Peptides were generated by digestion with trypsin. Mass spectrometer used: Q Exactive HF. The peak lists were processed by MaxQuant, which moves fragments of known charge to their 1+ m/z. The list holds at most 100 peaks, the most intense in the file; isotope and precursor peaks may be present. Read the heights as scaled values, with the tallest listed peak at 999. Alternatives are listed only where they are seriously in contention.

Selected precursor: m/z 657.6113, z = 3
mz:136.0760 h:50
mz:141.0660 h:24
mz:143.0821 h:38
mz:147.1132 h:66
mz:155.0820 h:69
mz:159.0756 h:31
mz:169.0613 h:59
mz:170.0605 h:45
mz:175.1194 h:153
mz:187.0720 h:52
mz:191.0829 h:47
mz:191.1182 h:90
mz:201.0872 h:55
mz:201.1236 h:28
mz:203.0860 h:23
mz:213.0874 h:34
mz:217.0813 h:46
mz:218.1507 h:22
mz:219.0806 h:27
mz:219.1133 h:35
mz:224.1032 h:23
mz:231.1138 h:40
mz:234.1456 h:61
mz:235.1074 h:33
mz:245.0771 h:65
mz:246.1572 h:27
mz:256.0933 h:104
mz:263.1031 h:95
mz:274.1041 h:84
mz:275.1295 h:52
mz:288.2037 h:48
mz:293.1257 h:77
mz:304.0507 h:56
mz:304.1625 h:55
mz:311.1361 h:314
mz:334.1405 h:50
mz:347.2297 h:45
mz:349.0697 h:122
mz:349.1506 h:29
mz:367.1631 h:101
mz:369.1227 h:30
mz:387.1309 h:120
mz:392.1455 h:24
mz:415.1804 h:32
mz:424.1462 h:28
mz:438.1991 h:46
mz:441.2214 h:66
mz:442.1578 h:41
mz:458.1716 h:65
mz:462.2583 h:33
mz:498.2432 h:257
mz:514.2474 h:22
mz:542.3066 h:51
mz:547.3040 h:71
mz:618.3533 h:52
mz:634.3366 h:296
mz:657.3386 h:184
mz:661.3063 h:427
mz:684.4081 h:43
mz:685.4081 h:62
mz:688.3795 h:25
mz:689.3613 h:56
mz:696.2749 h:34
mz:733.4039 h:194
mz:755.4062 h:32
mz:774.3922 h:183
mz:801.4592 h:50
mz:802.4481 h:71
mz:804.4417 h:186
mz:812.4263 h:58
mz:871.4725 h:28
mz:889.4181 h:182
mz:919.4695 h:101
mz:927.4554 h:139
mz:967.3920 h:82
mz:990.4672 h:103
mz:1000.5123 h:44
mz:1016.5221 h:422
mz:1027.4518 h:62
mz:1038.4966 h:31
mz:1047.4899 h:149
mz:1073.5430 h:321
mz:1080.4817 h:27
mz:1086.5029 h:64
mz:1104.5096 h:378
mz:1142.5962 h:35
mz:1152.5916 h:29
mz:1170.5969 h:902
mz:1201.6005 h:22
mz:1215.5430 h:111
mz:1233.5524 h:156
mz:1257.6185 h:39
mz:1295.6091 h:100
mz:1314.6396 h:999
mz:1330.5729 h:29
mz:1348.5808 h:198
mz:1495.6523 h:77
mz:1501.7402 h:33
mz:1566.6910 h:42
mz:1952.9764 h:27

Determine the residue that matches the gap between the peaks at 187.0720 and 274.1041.
Peak-to-peak difference 87.0321; matches serine (S), residue mass 87.0320.

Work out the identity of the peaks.
y1+ = 175.12 | y2+ = 304.16 | y3+ = 441.22 | y4+ = 498.24 | y5+ = 661.31 | y6+ = 774.39 | y7+ = 889.42 | y8+ = 990.47 | y9+ = 1047.49 | y10+ = 1104.51 | y11+ = 1233.55 | y12+ = 1348.58 | y13+ = 1495.65 | y14+ = 1566.69 | b2+ = 187.07 | b3+ = 274.10 | y10-H2O+ = 1086.50 | y11-H2O+ = 1215.54 | y12-H2O+ = 1330.57 | b2-H2O+ = 169.06 | b3-H2O+ = 256.09 | b4-H2O+ = 387.13 | b5-H2O+ = 458.17 | a2+ = 159.08 | int(AFD) = 334.14 | int(FDE) = 392.15 | imm(Y) = 136.08

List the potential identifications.
1. EGSMAFDEGGTDIYGHER, probability 99%